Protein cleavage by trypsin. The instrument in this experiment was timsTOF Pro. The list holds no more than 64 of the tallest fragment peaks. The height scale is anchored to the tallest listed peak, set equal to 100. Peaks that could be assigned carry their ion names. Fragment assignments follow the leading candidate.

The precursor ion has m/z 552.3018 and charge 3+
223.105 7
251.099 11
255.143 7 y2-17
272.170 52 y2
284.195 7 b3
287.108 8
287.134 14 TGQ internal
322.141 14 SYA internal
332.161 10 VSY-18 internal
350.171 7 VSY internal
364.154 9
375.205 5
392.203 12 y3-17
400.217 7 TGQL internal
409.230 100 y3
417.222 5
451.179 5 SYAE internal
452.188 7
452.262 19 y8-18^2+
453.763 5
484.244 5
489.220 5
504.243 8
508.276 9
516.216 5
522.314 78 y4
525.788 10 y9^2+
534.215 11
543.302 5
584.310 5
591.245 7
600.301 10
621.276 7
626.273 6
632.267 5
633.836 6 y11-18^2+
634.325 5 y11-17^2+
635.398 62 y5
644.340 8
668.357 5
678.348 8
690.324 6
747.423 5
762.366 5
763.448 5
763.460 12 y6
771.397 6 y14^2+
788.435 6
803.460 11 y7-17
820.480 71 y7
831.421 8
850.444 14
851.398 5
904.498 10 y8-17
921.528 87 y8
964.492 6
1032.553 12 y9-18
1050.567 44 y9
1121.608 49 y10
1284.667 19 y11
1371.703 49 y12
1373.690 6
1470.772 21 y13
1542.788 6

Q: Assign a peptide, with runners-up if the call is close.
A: LAVSYAETGQLIHPR, 99%

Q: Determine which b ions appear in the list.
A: b3.

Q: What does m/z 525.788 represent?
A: m/z 525.788 is identified as y9^2+, representing the last 9 residues (ETGQLIHPR), charge 2+.

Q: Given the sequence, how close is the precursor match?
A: Computed m/z 552.3019, giving -0.2 ppm error.